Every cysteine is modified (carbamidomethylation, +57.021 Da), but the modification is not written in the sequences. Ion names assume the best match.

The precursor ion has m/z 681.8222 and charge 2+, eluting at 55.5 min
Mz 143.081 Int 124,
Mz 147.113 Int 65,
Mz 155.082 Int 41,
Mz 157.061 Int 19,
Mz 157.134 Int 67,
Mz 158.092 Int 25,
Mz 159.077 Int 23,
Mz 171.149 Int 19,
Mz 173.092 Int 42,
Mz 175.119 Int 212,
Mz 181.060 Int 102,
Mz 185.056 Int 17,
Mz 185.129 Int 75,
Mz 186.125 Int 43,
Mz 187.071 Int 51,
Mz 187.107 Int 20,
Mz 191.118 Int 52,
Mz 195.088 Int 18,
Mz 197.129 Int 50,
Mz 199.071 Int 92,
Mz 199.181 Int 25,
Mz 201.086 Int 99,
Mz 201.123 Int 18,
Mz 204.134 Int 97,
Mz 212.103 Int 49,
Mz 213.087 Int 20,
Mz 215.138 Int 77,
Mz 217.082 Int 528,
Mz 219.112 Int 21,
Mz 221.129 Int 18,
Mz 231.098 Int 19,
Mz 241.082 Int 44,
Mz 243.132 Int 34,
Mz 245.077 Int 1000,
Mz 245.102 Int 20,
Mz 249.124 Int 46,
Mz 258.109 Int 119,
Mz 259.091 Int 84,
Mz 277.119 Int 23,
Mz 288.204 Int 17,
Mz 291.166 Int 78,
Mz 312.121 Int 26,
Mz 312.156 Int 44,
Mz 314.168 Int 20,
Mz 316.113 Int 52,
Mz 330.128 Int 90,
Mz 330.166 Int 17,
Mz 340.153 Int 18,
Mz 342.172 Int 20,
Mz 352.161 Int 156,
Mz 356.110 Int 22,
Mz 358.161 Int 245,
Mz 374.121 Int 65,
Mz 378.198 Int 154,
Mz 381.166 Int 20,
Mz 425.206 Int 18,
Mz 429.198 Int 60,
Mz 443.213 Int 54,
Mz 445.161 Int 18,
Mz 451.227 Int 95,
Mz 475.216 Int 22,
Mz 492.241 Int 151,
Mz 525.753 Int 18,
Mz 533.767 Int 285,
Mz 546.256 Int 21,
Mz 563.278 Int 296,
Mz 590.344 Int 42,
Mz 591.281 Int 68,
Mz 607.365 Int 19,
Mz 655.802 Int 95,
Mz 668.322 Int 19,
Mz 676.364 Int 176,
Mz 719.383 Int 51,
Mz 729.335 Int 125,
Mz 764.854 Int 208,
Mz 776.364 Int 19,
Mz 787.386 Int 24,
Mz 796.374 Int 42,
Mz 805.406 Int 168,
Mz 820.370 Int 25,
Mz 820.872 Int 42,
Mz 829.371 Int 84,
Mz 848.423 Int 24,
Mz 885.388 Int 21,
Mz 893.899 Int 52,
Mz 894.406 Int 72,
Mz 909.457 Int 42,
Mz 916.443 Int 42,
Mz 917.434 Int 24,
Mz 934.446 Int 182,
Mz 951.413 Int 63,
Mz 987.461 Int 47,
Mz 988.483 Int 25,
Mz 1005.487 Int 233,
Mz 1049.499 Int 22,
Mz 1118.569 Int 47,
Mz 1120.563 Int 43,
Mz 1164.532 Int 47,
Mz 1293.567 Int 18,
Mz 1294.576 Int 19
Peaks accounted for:
  147.113 y1
  204.134 y2
  291.166 y3
  378.198 y4
  492.241 y5
  563.278 y6
  676.364 y7
  805.406 y8
  934.446 y9
  1005.487 y10
  1118.569 y11
  245.077 b2
  358.161 b3
  429.198 b4
  186.125 y2-18
  187.107 y2-17
  475.216 y5-17
  546.256 y6-17
  787.386 y8-18
  916.443 y9-18
  340.153 b3-18
  217.082 a2
  330.166 a3
  157.134 int LA-28
  173.092 int AE-28
  185.129 int LA
  201.086 int AE
  215.138 int EL-28
  231.098 int EE-28
  241.082 int EE-18
  243.132 int EL
  259.091 int EE
  312.121 int AEE-18
  314.168 int ELA
  330.128 int AEE
  443.213 int ELAE
Matches:
- DELAEEIANSSGK, probability 99%
Modifications: none
Precursor error: -0.9 ppm
Share of listed intensity explained: 57%
Bonds covered: 11 of 12
From protein: Myosin-9 (MYH9, F6X485)
Location: 1725-1737
Precursor neutral mass: 1361.630 Da

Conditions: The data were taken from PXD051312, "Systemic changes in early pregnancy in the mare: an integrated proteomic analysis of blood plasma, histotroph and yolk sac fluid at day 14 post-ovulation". Species: Equus caballus. Proteins were digested with trypsin. MS/MS fragmentation: HCD.